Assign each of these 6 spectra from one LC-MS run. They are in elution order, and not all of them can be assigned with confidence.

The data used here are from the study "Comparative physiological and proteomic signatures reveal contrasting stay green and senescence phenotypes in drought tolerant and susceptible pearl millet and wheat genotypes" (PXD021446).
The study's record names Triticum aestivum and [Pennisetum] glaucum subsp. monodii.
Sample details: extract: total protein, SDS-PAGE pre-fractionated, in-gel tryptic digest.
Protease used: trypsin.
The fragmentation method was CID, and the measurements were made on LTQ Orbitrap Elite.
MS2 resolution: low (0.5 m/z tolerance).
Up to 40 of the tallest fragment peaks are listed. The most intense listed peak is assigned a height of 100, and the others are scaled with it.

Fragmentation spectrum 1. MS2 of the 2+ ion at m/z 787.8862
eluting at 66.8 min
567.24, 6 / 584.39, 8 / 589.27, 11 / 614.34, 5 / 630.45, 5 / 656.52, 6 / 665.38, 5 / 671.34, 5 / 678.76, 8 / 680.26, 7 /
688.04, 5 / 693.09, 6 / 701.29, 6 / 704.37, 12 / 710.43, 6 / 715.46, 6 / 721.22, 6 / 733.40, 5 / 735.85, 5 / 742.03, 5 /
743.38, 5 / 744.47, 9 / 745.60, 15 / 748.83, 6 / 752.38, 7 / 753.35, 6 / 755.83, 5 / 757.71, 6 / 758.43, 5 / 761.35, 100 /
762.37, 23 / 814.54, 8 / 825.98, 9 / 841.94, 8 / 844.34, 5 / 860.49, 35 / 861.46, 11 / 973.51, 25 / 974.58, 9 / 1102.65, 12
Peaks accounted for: y5 at 589.27; y6 +D at 704.37; y7 +G at 761.35; y8 +V at 860.49; y9 +L at 973.51; y10 +E at 1102.65; b7 at 715.46; b8 +V at 814.54; y7-H2O at 743.38; y7-NH3 at 744.47; b6-H2O at 584.39; y7 iso1 at 762.37; y8 iso1 at 861.46; y9 iso1 at 974.58
Peptide: LSSGQELVGDEDVAR (confident)
Elemental formula: C64H107N19O27
Share of listed intensity explained: 62%
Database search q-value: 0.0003

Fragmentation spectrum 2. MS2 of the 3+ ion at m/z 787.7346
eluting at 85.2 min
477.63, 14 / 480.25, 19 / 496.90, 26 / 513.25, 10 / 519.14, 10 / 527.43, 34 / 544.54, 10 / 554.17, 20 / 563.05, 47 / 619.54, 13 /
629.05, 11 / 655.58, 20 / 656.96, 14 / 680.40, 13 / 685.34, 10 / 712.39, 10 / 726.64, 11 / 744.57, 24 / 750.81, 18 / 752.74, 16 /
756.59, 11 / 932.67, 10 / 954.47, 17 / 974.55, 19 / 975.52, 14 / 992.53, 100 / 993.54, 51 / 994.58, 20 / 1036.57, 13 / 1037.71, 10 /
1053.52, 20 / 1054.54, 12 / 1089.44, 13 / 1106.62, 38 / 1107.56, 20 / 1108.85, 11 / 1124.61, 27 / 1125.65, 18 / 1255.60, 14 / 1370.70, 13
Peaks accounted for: no assignments
Peptide: unassigned

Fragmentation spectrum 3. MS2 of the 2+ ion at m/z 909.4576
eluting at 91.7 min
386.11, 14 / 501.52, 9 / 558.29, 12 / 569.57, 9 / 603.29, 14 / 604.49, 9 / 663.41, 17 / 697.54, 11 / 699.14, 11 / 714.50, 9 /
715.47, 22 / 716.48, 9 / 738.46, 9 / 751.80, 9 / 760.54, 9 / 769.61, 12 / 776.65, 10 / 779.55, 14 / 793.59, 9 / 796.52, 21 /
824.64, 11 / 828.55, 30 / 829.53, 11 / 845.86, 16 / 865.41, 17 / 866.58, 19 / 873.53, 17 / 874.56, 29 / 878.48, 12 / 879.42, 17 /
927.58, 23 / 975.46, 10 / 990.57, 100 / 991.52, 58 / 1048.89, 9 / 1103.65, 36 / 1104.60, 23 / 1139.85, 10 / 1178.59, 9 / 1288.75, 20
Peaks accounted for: y5 at 663.41; y8 +VPM at 990.57; y9 +I at 1103.65; y11 +GQ at 1288.75; b7 at 715.47; b8 +I at 828.55; b9 +V at 927.58; y7-H2O at 873.53; y7-NH3 at 874.56; b7 iso1 at 716.48; b8 iso1 at 829.53; y8 iso1 at 991.52; y9 iso1 at 1104.60
Peptide: LMGDLGQIVPMNYNPR (fairly confident)
Elemental formula: C79H128N22O23S2
Share of listed intensity explained: 55%
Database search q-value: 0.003

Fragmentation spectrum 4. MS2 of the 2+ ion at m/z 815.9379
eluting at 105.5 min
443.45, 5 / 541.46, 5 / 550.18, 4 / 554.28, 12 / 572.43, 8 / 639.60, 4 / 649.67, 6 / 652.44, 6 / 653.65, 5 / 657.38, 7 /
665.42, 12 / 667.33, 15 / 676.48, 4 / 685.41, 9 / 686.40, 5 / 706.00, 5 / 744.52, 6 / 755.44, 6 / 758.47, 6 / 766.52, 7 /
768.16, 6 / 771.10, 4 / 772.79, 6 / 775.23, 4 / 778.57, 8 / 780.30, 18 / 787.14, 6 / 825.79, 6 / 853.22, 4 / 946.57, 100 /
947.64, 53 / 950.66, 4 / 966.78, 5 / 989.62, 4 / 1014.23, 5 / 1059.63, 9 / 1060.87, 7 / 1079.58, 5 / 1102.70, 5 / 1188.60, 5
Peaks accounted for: y5 at 665.42; y6 +I at 778.57; y8 +PA at 946.57; y9 +I at 1059.63; y10 +E at 1188.60; b4 at 443.45; b5 +E at 572.43; b6 +I at 685.41; b9 +PAI at 966.78; b10 +I at 1079.58; b5-H2O at 554.28; b6-H2O at 667.33; a6 at 657.38; b6 iso1 at 686.40; y8 iso1 at 947.64
Peptide: LTVEEIPAIIDDFR (fairly confident)
Elemental formula: C74H119N17O24
Share of listed intensity explained: 64%
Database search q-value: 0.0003

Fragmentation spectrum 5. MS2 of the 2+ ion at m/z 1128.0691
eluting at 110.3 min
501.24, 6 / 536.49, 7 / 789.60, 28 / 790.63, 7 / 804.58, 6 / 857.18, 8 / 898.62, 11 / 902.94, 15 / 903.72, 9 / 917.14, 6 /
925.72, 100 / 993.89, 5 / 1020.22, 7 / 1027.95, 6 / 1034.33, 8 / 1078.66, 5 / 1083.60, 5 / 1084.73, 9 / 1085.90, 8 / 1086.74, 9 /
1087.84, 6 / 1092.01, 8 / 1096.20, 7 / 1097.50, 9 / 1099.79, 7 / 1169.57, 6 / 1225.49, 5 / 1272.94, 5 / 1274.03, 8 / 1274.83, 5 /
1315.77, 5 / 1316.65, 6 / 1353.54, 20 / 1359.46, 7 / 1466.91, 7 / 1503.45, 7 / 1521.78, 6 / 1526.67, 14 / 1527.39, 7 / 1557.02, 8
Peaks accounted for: no assignments
Peptide: no confident match

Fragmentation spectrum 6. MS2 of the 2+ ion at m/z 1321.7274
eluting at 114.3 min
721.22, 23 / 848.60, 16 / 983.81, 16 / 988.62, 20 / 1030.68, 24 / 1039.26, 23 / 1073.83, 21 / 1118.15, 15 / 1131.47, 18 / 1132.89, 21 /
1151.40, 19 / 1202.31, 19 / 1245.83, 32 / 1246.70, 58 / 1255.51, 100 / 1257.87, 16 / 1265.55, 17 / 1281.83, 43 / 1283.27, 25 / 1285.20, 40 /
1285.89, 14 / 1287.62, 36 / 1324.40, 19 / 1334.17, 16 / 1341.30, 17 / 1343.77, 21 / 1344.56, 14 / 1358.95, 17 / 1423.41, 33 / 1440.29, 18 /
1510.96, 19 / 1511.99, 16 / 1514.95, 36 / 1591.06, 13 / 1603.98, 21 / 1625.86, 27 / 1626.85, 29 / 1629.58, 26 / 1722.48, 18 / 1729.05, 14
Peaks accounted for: y11 at 1132.89; y12 +I at 1245.83; y13 +L at 1358.95; y15 +GV at 1514.95; y17 +VD at 1729.05; y24(2+) at 1265.55; b14 at 1510.96; b15 +D at 1625.86; b14 iso1 at 1511.99; b15 iso1 at 1626.85
Peptide: LNPLSYLLVDGVLIDGDASQTAIVR (fairly confident)
Elemental formula: C118H196N30O38
Share of listed intensity explained: 23%
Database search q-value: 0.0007